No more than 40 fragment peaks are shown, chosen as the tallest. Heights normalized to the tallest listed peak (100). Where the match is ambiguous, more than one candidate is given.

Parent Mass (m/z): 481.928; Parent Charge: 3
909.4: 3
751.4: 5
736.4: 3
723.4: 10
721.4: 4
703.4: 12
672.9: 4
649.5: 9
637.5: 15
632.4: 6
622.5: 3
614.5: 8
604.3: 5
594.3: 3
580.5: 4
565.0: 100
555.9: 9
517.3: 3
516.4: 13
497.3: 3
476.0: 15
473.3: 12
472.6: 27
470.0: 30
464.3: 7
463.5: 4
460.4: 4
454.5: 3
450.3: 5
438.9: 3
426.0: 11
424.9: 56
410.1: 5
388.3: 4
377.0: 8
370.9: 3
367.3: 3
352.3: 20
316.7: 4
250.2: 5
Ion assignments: 388.3 = y(3) | 632.4 = y(5) | 316.7 = y(5) 2+ | 703.4 = y(6) | 352.3 = y(6) 2+ | 516.4 = y(9) 2+ | 565.0 = y(10) 2+ | 464.3 = b(9) 2+ | 649.5 = b(12) 2+ | 555.9 = y(10)-H2O 2+ | 594.3 = b(6)-H2O | 723.4 = b(7)-H2O | 909.4 = b(9)-H2O | 476.0 = precursor-H2O 3+
Possible peptides:
* ESVPKAEADELKK, probability 99%
Chemical formula: C62H106N16O23
Theoretical neutral mass: 1442.7617 Da
Intensity explained: 48%
Cleavages seen: 7 of 12

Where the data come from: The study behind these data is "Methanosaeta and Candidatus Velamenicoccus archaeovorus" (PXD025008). enzyme=trypsin. Measured on LTQ Orbitrap Velos (CID). Fragment m/z values are accurate only to about 0.5.